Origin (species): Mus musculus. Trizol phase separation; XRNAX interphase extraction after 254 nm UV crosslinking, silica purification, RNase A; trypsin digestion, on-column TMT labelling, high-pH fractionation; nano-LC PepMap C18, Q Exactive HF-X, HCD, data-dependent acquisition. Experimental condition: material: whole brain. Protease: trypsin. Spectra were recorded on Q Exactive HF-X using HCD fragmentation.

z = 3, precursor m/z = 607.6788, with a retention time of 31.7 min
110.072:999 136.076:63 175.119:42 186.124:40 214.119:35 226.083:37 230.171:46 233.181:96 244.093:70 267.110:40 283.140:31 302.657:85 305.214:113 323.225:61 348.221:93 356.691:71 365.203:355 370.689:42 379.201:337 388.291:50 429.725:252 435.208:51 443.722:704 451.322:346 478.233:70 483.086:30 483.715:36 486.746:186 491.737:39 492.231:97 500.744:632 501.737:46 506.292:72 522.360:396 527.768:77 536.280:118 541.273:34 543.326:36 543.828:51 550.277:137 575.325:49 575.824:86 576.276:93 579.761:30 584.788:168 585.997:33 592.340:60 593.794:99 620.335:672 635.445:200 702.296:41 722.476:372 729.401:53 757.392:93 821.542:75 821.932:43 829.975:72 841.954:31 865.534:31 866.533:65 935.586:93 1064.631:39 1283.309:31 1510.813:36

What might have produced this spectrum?
[TMTpro]-SNNHENVSLAK[TMTpro]
Certainty: very high

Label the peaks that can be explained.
[(110.072, "imm(H)"), (186.124, "internal NV-CO"), (214.119, "internal NV"), (226.083, "internal EN-H2O"), (244.093, "internal EN"), (267.110, "internal HE"), (305.214, "intact tag"), (370.689, "b4-NH3^2"), (379.201, "b4^2"), (435.208, "b5-NH3^2"), (443.722, "b5^2"), (451.322, "y1"), (491.737, "b6-H2O^2"), (492.231, "b6-NH3^2"), (500.744, "b6^2"), (506.292, "b2"), (522.360, "y2"), (541.273, "b7-H2O^2"), (550.277, "b7^2"), (584.788, "b8-H2O^2"), (592.340, "a3"), (593.794, "b8^2"), (620.335, "b3"), (635.445, "y3"), (722.476, "y4"), (729.401, "a4"), (757.392, "b4"), (821.542, "y5"), (935.586, "y6"), (1064.631, "y7")]

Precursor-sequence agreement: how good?
Compared with the calculated m/z (607.6752), the error amounts to +5.9 ppm.

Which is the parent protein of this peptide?
YTH domain-containing protein 1 (Ythdc1, E9Q5K9), residues 363 to 373.

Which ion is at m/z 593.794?
m/z 593.794, ion b8^2, the first 8 residues (SNNHENVS), charge 2+.

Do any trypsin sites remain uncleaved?
There are none.